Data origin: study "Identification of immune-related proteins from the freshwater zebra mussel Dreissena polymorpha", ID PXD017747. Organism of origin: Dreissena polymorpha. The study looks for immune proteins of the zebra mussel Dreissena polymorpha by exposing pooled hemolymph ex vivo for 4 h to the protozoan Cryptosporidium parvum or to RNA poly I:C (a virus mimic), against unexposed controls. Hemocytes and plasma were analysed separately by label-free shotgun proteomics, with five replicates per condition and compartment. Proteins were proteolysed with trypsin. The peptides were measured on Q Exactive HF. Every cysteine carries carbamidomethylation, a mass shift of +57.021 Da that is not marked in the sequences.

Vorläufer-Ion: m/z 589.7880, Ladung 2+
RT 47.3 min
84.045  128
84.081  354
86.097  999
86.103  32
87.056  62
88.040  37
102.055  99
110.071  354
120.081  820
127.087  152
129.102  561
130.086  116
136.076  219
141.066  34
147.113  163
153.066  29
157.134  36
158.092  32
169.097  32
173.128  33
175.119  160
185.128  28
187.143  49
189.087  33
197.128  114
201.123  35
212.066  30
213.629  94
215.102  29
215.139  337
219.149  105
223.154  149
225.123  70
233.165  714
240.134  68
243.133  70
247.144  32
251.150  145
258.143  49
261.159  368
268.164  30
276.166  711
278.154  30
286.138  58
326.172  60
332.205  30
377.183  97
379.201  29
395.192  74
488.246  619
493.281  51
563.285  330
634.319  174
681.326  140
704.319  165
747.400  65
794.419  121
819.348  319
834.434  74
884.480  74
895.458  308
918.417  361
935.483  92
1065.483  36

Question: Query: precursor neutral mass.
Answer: It comes to 1177.561 Da, via (m/z − 1.00728) × 2.

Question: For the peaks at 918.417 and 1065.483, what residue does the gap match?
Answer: Peak-to-peak difference 147.066; matches phenylalanine (F), residue mass 147.068.

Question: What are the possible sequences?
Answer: LFVDTDPDTR [secure, 99%]

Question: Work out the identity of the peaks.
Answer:
175.119	y1
276.166	y2
488.246	y4
704.319	y6
819.348	y7
918.417	y8
1065.483	y9
261.159	b2
158.092	y1-NH3
233.165	a2
215.102	internal-VD
219.149	internal-FV-CO
247.144	internal-FV
86.097	imm L/I
88.040	imm D
120.081	imm F

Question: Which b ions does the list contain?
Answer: b2.

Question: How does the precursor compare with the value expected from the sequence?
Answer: The expected m/z is 589.7880, making the error -0.1 ppm.

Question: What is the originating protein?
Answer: uridine/cytidine kinase (DPMN_154481, A0A9D4J9Y5), residues 152 to 161.

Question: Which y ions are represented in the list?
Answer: y1, y2, y4, y6, y7, y8 and y9.